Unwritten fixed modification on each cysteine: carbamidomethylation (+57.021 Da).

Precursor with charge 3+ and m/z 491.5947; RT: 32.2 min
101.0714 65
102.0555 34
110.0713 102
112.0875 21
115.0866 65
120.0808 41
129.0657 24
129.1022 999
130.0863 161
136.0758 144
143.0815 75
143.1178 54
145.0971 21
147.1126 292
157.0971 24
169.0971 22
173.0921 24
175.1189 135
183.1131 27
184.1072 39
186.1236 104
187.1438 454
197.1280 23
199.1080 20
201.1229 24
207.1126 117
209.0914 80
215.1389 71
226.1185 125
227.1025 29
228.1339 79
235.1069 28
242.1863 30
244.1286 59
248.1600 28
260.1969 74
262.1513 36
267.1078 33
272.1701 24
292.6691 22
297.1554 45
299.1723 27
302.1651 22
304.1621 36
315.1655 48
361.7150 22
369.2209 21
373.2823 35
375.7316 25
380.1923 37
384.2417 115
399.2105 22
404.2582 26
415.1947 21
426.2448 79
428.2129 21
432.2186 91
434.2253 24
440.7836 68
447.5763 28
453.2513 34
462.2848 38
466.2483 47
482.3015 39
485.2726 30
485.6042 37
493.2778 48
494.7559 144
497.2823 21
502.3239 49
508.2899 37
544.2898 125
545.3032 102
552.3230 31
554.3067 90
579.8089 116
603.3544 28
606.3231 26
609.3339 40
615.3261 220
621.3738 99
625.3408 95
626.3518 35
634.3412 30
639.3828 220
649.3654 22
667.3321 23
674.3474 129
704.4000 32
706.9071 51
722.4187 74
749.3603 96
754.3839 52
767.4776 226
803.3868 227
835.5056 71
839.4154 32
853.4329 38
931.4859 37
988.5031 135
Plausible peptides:
- DKAAVGKEEIQER, 99%
Mods: none; Formula: C61H105N19O23; Bonds covered: 12 of 12; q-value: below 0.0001; From protein: Spectrin alpha chain, erythrocytic 1 (Spta1, P08032); Residues: 1779-1791; Precursor neutral mass: 1471.762 Da
Fragment ions: immonium Q 101.0714; immonium E 102.0555; immonium R-17 112.0875; y1 175.1189; b2-18 226.1185; b2-17 227.1025; AVG internal 228.1339; b2 244.1286; b3-18 297.1554; AAVG internal 299.1723; y2 304.1621; b3 315.1655; y3-17 415.1947; y3 432.2186; y12^3 453.2513; y7^2 466.2483; b5 485.2726; y8^2 494.7559; y9^2 544.2898; y4 545.3032; y10^2 579.8089; y11-18^2 606.3231; y11^2 615.3261; y5 674.3474; y6 803.3868; y7 931.4859; y8 988.5031

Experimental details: Sample origin: Mus musculus. Recorded for this sample: genotype: wild type; material: lung; extract: integral membrane fraction (carbonate-extracted); time: adult. Protease: trypsin.